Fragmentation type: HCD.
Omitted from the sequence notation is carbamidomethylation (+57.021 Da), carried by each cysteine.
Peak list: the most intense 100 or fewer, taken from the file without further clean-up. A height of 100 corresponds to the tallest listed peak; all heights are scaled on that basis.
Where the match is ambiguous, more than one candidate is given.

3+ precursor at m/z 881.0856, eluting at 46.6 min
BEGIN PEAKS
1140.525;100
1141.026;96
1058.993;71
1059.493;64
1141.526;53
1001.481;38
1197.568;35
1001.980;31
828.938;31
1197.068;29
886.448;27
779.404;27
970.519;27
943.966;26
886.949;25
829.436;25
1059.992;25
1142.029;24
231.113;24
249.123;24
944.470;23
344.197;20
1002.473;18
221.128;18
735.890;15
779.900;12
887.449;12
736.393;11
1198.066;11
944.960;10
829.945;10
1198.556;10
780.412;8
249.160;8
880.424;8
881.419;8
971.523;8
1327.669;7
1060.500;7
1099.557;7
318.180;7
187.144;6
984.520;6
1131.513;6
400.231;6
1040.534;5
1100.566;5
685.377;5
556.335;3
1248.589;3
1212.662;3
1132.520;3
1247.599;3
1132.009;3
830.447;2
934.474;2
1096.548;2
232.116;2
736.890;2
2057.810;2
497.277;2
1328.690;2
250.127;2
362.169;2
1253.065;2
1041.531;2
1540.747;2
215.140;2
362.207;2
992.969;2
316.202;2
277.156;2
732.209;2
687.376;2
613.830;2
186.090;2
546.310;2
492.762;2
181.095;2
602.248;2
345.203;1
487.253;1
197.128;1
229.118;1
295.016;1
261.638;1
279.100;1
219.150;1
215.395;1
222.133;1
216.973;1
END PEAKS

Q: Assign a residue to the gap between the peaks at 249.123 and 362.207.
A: The spacing of 113.084 matches leucine or isoleucine (L/I), whose residue mass is 113.084.

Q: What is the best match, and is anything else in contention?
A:
1) FTIYDDDDVSPFLEGLEERPQR, 99%

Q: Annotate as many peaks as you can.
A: 400.231: y3, 556.335: y4, 685.377: y5, 984.520: y8, 492.762: y8(2+), 613.830: y10(2+), 735.890: y12(2+), 779.404: y13(2+), 828.938: y14(2+), 886.448: y15(2+), 943.966: y16(2+), 1001.481: y17(2+), 1058.993: y18(2+), 1140.525: y19(2+), 1197.068: y20(2+), 1247.599: y21(2+), 249.123: b2, 362.207: b3, 1096.548: y9-NH3, 992.969: y17-NH3(2+), 1131.513: y19-H2O(2+), 231.113: b2-H2O, 344.197: b3-H2O, 221.128: a2, 187.144: internal TI-CO, 197.128: internal TI-H2O, 215.140: internal TI, 249.160: internal IY-CO, 277.156: internal IY, 279.100: internal YD, 487.253: internal PFLE, 222.133: a2 13C, 232.116: b2-H2O 13C, 250.127: b2 13C, 345.203: b3-H2O 13C, 736.393: y12(2+) 13C, 736.890: y12(2+) 13C2, 779.900: y13(2+) 13C, 829.436: y14(2+) 13C, 829.945: y14(2+) 13C2, 830.447: y14(2+) 13C3, 886.949: y15(2+) 13C, 887.449: y15(2+) 13C2, 944.470: y16(2+) 13C, 1001.980: y17(2+) 13C, 1002.473: y17(2+) 13C2, 1059.493: y18(2+) 13C, 1059.992: y18(2+) 13C2, 1060.500: y18(2+) 13C3, 1132.009: y19-H2O(2+) 13C, 1132.520: y19-H2O(2+) 13C2, 1141.026: y19(2+) 13C, 1141.526: y19(2+) 13C2, 1142.029: y19(2+) 13C3, 1197.568: y20(2+) 13C, 1198.066: y20(2+) 13C2

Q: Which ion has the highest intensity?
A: The identity of the m/z 1140.525 peak is y19(2+): the last 19 residues (YDDDDVSPFLEGLEERPQR), charge 2+.